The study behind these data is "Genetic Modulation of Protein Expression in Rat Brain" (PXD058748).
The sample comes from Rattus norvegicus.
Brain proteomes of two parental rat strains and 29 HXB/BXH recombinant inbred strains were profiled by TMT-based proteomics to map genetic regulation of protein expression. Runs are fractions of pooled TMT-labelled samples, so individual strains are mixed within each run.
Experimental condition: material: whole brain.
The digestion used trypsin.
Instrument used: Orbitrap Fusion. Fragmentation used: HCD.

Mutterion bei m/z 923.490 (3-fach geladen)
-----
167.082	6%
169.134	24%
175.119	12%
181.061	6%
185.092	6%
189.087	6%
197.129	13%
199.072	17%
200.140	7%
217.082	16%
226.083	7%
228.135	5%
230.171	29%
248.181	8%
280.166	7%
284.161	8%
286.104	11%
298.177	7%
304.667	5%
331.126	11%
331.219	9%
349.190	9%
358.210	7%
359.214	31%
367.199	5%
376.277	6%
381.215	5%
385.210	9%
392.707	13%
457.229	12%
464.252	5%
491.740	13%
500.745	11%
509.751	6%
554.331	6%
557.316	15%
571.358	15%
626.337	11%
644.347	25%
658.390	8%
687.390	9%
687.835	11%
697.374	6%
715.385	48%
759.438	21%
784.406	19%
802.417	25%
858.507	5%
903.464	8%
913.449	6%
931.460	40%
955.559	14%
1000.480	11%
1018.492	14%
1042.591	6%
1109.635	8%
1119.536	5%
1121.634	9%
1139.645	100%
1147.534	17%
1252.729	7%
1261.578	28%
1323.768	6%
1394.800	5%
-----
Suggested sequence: (+229.16)-EPTSASESENIAAIPSPVTSPVLSR 0.99
Calculated mass: 2767.4443 Da
Explained intensity: 84%
Cleavages seen: 20 of 24
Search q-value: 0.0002
Protein match: DDHD domain containing 1 (Ddhd1, A0A8I5ZSB2)
Organism: Rattus norvegicus
Measured neutral mass: 2767.448 Da
Order not shown by the fragments: P2-T3, P21-S24
Annotated peaks:
175.119	y1
571.358	y5
658.390	y6
759.438	y7
858.507	y8
955.559	y9
1042.591	y10
1139.645	y11
1252.729	y12
1323.768	y13
1394.800	y14
359.214	b1
557.316	b3
644.347	b4
715.385	b5
802.417	b6
931.460	b7
1018.492	b8
1147.534	b9
1261.578	b10
358.210	y3-NH3
554.331	y5-NH3
1121.634	y11-H2O
626.337	b4-H2O
697.374	b5-H2O
784.406	b6-H2O
913.449	b7-H2O
1000.480	b8-H2O
331.219	a1
687.390	a5
903.464	a7
1119.536	a9
167.082	PS-H2O internal
169.134	PV-CO internal
185.092	PS internal
189.087	TS internal
197.129	PV internal
199.072	SE-H2O internal
200.140	NI-CO internal
217.082	SE internal
228.135	NI internal
280.166	IPS-H2O internal
284.161	SPV internal
298.177	IPS internal
331.126	SEN internal
381.215	PSPV internal
385.210	SPVT internal
230.171	tag ion